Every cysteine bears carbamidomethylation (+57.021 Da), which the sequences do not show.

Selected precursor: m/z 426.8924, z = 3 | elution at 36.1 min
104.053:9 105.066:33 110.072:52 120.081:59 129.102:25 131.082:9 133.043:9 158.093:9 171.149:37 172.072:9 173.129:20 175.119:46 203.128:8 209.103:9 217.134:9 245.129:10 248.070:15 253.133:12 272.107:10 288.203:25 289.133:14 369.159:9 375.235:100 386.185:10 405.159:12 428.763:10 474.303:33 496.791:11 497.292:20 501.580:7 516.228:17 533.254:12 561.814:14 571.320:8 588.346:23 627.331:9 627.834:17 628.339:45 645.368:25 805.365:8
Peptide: KCPFTGNVSIR (99%)
Modified residues: only the fixed ones
Formula: C55H91N17O16S
Precursor mass error: +0.3 ppm
Explained intensity: 61%
Backbone bonds with an ion: 9 of 10
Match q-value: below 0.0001
Residues whose order the peaks leave open: K1-C2
Labelled peaks:
120.08 Imm-F
133.04 Imm-C(cam)
158.09 y1-NH3
172.07 int GN
175.12 y1
217.13 int PF-CO
245.13 int PF
272.11 b2-NH3
288.20 y2
289.13 b2
369.16 b3-NH3
375.24 y3
386.19 b3
405.16 int CPF
474.30 y4
516.23 b4-NH3
533.25 b4
571.32 y5-NH3
588.35 y5
628.34 y6-NH3
645.37 y6
805.37 b7

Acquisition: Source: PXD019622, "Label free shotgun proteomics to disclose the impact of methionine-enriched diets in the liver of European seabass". Biological source: Dicentrarchus labrax. Conditions of this sample: material: liver; time: 85 days of feeding. Proteolytic enzyme: trypsin. The instrument in this experiment was Q Exactive.